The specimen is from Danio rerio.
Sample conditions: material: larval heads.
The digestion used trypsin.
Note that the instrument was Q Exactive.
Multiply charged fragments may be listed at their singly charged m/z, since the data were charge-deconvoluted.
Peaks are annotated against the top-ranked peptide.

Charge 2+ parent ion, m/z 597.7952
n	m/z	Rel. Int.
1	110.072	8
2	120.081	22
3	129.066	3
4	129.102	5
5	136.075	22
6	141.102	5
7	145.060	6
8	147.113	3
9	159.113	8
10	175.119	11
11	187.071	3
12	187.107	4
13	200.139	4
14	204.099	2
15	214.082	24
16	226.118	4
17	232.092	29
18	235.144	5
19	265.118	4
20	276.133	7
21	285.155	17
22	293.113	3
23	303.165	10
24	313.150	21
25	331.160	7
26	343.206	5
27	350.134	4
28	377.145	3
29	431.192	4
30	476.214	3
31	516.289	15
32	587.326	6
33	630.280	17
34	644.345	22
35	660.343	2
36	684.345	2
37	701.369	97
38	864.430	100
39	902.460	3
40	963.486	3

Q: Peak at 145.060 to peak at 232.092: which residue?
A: The gap comes to 87.032. The residue that fits is serine (S), residue mass 87.032.

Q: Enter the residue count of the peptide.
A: The peptide is 14 residues long.

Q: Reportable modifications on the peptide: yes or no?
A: None.

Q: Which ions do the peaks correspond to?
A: y1 +R 175.119 | y6 516.289 | y7 +A 587.326 | y8 +G 644.345 | y9 +G 701.369 | y10 +Y 864.430 | y11 +V 963.486 | b2 +SG 145.060 | b3 +S 232.092 | b4 +V 331.160 | y9-NH3 684.345 | b3-H2O 214.082 | b4-H2O 313.150 | b5-H2O 476.214 | a3 204.099 | a4 303.165 | internal-GA 129.066 | internal-SV-CO 159.113 | internal-SV 187.107 | internal-GAGV 285.155 | imm Y 136.075

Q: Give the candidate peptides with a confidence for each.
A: SGSVYGGAGGAGVR
P(correct): 0.99

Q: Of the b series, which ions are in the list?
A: b2, b3 and b4.

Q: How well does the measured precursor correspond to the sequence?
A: Theory gives m/z 597.7967; the error is then -2.6 ppm.

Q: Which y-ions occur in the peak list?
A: y1, y6, y7, y8, y9, y10 and y11.

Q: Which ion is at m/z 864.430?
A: You are looking at y10 at m/z 864.430, which corresponds to the last 10 residues (YGGAGGAGVR), charge 1+.